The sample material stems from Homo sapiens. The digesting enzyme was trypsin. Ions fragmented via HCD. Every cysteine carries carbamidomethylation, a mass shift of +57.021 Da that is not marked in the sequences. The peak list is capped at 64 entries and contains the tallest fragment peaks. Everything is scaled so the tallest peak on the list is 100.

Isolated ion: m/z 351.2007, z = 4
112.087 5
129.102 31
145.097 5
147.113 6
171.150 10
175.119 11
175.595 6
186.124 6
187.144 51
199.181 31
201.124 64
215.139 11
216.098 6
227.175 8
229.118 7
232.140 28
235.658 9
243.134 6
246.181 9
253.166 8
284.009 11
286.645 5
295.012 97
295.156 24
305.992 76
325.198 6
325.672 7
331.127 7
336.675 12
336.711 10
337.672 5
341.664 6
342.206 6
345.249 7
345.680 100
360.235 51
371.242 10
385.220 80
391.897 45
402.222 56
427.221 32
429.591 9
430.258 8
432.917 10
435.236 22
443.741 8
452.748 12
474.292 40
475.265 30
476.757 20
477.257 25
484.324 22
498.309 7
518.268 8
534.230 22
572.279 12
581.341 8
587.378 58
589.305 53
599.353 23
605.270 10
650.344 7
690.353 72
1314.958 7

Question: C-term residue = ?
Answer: Arginine, R.

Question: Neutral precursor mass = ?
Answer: A neutral mass of 1400.774 Da follows from (m/z − 1.00728) × 4.

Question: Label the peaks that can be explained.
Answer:
mz,ion
175.119,y1 +R
232.140,y2 +G
360.235,y3 +K
475.265,y4 +D
589.305,y5 +N
295.156,y5(2+)
690.353,y6 +T
345.680,y6(2+)
402.222,y7(2+) +I
452.748,y8(2+) +T
385.220,b3 +(+43.01)-VNK
498.309,b4 +I
599.353,b5 +T
572.279,y5-17
286.645,y5-17(2+)
336.675,y6-18(2+)
443.741,y8-18(2+)
581.341,b5-18
186.124,internal-KG
187.144,internal-IT-28
215.139,internal-IT
216.098,internal-TN
331.127,internal-TND
112.087,imm. R-17

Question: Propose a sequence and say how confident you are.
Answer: (+43.01)-VNKITITNDKGR (0.99)

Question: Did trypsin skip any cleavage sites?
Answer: Missed cleavages: 2; C-terminal to K3 and K10.

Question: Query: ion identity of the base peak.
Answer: The signal at m/z 345.680 corresponds to y6(2+), namely the last 6 residues (TNDKGR), charge 2+.